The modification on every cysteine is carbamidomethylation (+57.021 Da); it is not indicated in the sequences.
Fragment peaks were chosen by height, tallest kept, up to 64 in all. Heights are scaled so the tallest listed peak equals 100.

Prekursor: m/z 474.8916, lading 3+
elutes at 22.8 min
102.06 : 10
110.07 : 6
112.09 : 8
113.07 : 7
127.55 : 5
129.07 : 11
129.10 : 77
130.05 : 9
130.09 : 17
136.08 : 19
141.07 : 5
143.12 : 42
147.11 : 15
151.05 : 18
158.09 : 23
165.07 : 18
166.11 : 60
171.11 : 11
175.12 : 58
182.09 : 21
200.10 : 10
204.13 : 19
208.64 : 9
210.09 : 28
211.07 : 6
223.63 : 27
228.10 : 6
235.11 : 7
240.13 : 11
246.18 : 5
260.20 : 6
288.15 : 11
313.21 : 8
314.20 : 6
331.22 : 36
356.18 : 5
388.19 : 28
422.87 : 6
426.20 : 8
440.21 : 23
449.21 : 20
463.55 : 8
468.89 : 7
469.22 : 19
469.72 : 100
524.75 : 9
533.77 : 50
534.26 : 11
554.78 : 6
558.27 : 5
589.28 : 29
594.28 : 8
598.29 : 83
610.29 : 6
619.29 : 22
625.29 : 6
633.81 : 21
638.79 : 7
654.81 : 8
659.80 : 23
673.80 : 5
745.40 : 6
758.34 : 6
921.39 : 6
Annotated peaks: 175.12 (y1); 331.22 (y2); 166.11 (y2 2+); 223.63 (y3 2+); 288.15 (y4 2+); 388.19 (y6 2+); 469.72 (y7 2+); 533.77 (y8 2+); 356.18 (y8 3+); 598.29 (y9 2+); 633.81 (y10 2+); 422.87 (y10 3+); 228.10 (b2); 158.09 (y1-NH3); 313.21 (y2-H2O); 314.20 (y2-NH3); 758.34 (y6-NH3); 589.28 (y9-H2O 2+); 210.09 (b2-H2O); 211.07 (b2-NH3); 129.07 (a1); 200.10 (a2); 468.89 (p-H2O 3+); 469.22 (p-NH3 3+); 235.11 (internal-YA); 102.06 (imm(E)); 112.09 (imm(R-NH3)); 136.08 (imm(Y))
Suggested sequence: [Acetyl]-NAEKYAEEDRR - 0.90
Error: -0.4 ppm | Explained intensity: 59% | Backbone bonds with an ion: 9 of 10 | Protein: Stress-70 protein, mitochondrial (HSPA9, P38646) | Measured neutral mass: 1421.653 Da

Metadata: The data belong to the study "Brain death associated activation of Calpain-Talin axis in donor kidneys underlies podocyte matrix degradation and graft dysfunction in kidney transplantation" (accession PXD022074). The material is from Homo sapiens. The sample: run type: fraction series; material: kidney cortex biopsy, pooled; fraction: gel slice 10. Protein digestion was performed with trypsin. The instrument used was Q Exactive HF.